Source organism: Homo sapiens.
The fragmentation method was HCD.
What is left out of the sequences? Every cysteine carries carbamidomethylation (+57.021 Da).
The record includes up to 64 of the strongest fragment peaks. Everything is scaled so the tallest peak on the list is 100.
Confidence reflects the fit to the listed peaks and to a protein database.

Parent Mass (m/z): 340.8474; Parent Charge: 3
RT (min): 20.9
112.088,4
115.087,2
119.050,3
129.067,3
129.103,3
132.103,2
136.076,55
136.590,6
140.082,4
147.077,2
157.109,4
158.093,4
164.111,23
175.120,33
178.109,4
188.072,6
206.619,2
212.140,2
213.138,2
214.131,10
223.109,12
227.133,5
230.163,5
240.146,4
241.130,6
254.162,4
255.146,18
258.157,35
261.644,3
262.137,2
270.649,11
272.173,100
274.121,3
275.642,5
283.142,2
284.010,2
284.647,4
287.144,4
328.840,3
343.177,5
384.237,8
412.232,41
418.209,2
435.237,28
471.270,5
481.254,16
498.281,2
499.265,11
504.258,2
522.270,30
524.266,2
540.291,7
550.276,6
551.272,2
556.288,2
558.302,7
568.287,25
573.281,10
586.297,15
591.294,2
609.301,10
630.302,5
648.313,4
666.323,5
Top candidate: RTPGSSYPR [99%]
Mods: none
Elemental formula: C43H69N15O14
Precursor mass error: +5.4 ppm
Share of listed intensity explained: 76%
Protein: E3 ubiquitin-protein ligase RNF25 (RNF25, Q96BH1)
Species: Homo sapiens
Measured neutral mass: 1019.520 Da
Residues whose order the peaks leave open: R1-T2
Assignments:
ion	m/z
y2	272.173
immonium Y	136.076
b4	412.232
b2	258.157
y1	175.120
y4	522.270
y3	435.237
b6-H2O	568.287
y2-NH3	255.146
b5-H2O	481.254
b6	586.297
b5	499.265
y5	609.301
a4	384.237
a6	558.302
b2-NH3	241.130
y2++	136.590
a5	471.270
y6	666.323
a2	230.163
b6-H2O++	284.647
y2-H2O	254.162
y1-NH3	158.093
immonium R-NH3	112.088
y6-H2O	648.313
b3++	178.109
y1-H2O	157.109
b2-H2O	240.146
y5-H2O	591.294
y3-NH3	418.209
y4-H2O	504.258
b4++	206.619